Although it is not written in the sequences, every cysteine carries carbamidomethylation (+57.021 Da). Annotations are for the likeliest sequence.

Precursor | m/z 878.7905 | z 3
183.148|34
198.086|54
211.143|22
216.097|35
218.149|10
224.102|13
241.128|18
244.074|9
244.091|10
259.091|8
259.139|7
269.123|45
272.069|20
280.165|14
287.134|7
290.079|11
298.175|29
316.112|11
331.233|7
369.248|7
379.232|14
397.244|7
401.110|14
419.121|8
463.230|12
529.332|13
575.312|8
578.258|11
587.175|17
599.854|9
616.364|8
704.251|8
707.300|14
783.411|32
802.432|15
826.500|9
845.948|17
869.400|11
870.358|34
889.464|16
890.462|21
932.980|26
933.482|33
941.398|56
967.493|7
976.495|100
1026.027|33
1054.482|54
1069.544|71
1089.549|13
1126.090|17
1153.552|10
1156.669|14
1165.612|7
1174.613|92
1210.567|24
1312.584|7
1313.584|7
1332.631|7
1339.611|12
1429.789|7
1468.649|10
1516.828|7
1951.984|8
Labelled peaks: 218.149 -> y(2) +AK; 331.233 -> y(3) +L; 529.332 -> y(5) +PT; 616.364 -> y(6) +S; 826.500 -> y(8) +PL; 1156.669 -> y(11) +SSR; 1429.789 -> y(14) +SSV; 1516.828 -> y(15) +S; 802.432 -> y(16) 2+ +S; 845.948 -> y(17) 2+ +S; 889.464 -> y(18) 2+ +S; 932.980 -> y(19) 2+ +S; 1951.984 -> y(20) +S; 976.495 -> y(20) 2+; 1026.027 -> y(21) 2+ +V; 1069.544 -> y(22) 2+ +S; 1126.090 -> y(23) 2+ +L; 1174.613 -> y(24) 2+ +P; 216.097 -> b(3) +GAS; 287.134 -> b(4) +A; 967.493 -> y(20)-H2O 2+; 1165.612 -> y(24)-H2O 2+; 198.086 -> b(3)-H2O; 269.123 -> b(4)-H2O; 259.139 -> a(4); 183.148 -> internal PL-CO; 211.143 -> internal PL; 280.165 -> internal PLS-H2O; 298.175 -> internal PLS; 397.244 -> internal PLSV; 933.482 -> y(19) 2+ M+1
Likeliest peptide: GASAPLSVSSSSSSSSVSSRPLSPTLAK
P(correct): 99%
Other contenders: n/a
Chemical formula: C109H188N32O43 | Calculated mass: 2633.3508 Da | Precursor error: -0.4 ppm | Explained intensity: 60% | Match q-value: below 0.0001 | Protein match: Desmoplakin b (LOC115591463, A0A671W225) | Position in protein: 4346-4373 | Observed mass: 2633.350 Da | Residues whose order the peaks leave open: G1-S3, S15-V17, S18-R20, P21-L22, P24-T25, A27-K28

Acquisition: The material is from Sparus aurata. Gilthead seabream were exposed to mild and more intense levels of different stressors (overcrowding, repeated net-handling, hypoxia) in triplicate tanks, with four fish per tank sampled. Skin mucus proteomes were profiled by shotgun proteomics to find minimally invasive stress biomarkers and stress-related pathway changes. Sample conditions: material: skin mucus; treatment: hypoxia. Cleavage enzyme: trypsin. The data come from Q Exactive.